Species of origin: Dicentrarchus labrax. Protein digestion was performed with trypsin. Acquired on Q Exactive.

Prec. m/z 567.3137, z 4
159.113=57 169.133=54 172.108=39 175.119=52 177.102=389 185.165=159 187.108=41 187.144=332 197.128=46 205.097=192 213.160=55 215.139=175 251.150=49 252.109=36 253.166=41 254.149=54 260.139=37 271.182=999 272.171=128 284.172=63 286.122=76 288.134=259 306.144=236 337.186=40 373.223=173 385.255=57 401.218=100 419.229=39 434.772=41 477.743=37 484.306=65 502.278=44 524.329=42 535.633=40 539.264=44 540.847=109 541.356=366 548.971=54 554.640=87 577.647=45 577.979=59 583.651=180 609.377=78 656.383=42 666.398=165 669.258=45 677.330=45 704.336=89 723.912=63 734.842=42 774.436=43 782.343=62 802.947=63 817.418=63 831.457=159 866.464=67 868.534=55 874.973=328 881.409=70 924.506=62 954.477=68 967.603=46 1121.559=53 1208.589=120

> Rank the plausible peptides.
GFTLVSGGTDNHLVLVDLRPR (confidence 99%)

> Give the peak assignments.
internal VS-CO	159.11
y1	175.12
a2	177.10
internal LV-CO	185.17
internal VS	187.11
internal TL-CO	187.14
internal TL-H2O	197.13
b2	205.10
internal LV	213.16
internal TL	215.14
internal HL	251.15
internal NH	252.11
y4^2+	271.18
y2	272.17
b3-H2O	288.13
b3	306.14
b4-H2O	401.22
b4	419.23
y7^2+	434.77
y8^2+	484.31
y4-NH3	524.33
y14^3+	535.63
y9^2+	540.85
y4	541.36
y15^3+	554.64
y16^3+	583.65
y10^2+	609.38
y5	656.38
y11^2+	666.40
y12^2+	723.91
y13^2+	774.44
y14^2+	802.95
y15^2+	831.46
y16-NH3^2+	866.46
y7	868.53
y16^2+	874.97
y17^2+	924.51
y8	967.60
Probably co-isolated: ASLPGMLEDGGDGLHISDAFHK, 4+, precursor 567.52. Ions: y2 284.17, y4 502.28, y6 704.34, y7 817.42, y8 954.48